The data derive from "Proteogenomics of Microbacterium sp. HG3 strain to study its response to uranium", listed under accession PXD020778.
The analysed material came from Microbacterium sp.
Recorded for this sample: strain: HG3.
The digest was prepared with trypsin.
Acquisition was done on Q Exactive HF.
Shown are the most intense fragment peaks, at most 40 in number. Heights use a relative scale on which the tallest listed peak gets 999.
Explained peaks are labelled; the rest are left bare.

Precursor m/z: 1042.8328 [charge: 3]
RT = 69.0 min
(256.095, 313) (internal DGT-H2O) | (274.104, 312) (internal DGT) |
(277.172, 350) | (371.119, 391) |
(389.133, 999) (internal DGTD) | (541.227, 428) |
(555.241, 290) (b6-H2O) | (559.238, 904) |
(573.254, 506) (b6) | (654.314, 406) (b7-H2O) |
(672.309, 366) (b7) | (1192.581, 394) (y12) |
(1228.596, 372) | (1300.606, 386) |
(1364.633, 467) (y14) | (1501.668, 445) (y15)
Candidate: AIDGTDVPVVAQSIC[Carbamidomethyl]VHGDSPGSVAM[Oxidation]AAETR (weak, 60%)
Measured neutral mass: 3125.477 Da